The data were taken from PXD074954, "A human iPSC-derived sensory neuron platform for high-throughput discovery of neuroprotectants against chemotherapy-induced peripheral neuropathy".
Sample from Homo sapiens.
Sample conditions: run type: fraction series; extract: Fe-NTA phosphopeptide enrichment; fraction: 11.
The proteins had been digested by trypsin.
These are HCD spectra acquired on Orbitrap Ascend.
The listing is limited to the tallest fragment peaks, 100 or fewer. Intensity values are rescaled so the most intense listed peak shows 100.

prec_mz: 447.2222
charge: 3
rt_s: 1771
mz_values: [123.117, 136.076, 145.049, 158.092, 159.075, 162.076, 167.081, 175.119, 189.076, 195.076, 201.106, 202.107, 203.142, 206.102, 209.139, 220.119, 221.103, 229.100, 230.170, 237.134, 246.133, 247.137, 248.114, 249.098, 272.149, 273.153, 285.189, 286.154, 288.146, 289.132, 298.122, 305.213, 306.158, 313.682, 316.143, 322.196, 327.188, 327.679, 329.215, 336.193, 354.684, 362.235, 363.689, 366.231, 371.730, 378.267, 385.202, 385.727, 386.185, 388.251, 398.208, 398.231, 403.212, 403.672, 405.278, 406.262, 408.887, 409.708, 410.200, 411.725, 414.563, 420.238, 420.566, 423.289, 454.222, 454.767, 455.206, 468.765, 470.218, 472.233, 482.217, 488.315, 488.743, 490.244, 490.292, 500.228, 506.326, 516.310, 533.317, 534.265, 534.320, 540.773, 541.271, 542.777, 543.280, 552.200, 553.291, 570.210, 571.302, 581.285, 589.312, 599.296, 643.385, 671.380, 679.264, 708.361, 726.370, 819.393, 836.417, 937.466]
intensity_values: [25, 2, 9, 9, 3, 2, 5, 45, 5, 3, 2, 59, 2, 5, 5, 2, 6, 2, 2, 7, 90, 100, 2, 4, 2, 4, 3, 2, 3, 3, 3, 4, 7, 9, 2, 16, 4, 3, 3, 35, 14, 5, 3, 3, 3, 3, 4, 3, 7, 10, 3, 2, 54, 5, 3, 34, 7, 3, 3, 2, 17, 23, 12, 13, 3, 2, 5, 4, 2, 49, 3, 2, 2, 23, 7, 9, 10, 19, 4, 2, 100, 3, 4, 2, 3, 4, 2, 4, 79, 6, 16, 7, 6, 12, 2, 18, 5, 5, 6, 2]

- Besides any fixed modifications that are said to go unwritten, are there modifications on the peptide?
  Yes, modified as follows: a TMTpro tag on the N-terminus and phosphorylation on S5.

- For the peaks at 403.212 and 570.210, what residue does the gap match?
  They sit 166.998 apart, and that matches serine (S) with phosphorylation (residue mass 166.998).

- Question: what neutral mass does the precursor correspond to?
  By the relation M = (m/z − 1.00728) × 3, M is 1338.645 Da.

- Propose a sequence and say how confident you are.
  1. (+304.21)-TQHVS(+79.97)PMR, firm

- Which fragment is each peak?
  175.119 y1, 306.158 y2, 403.212 y3, 202.107 y3++, 570.210 y4, 403.672 y6++, 406.262 b1, 534.320 b2, 671.380 b3, 336.193 b3++, 385.727 b4++, 158.092 y1-NH3, 289.132 y2-NH3, 385.202 y3-H2O, 386.185 y3-NH3, 472.233 y4-H3PO4, 552.200 y4-H2O, 571.302 y5-H3PO4, 286.154 y5-H3PO4++, 708.361 y6-H3PO4, 354.684 y6-H3PO4++, 836.417 y7-H3PO4, 516.310 b2-H2O, 327.188 b3-H2O++, 327.679 b3-NH3++, 420.238 b5-H3PO4++, 468.765 b6-H3PO4++, 378.267 a1, 506.326 a2, 643.385 a3, 414.563 precursor-H3PO4+++, 201.106 internal-PM-CO, 209.139 internal-HV-CO, 229.100 internal-PM, 237.134 internal-HV, 305.213 cleaved tag

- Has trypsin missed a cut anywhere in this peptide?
  None.